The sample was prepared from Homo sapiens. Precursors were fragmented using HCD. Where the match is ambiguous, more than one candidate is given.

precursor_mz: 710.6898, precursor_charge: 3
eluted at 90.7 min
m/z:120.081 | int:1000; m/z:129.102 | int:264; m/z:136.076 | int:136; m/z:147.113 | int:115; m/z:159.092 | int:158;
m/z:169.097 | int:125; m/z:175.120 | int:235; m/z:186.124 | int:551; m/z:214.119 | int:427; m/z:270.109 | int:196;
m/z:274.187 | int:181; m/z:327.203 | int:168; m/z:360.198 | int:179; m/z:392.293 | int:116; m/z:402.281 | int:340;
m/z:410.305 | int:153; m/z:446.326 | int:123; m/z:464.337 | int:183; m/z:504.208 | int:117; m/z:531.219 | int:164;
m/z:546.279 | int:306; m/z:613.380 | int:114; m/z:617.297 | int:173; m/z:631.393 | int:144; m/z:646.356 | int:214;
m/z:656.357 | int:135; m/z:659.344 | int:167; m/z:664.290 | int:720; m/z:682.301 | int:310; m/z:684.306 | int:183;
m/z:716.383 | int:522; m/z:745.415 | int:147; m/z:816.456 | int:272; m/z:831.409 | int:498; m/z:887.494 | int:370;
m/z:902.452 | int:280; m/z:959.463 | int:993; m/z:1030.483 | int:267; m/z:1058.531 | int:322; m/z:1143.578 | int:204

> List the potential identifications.
1. NVLEPGDSFLVGAN[Deamidated]GIWGQR: 0.99

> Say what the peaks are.
  120.081 imm F
  159.092 imm W
  175.120 y1
  186.124 a2
  214.119 b2
  270.109 internal PGD
  327.203 b3
  360.198 y3
  504.208 internal PGDSF
  546.279 y4
  617.297 internal PGDSFL
  716.383 y6
  831.409 y7
  902.452 y8
  959.463 b9
  1058.531 y10

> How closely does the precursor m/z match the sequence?
That is an error of -3.1 ppm, since the calculated m/z is 710.6920.

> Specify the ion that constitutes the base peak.
m/z 120.081 = imm F; the immonium ion of phenylalanine.

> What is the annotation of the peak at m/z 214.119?
The m/z 214.119 peak is b2, meaning the first 2 residues (NV), charge 1+.

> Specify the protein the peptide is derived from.
Alanine--glyoxylate aminotransferase (AGXT, P21549), residues 92 to 111.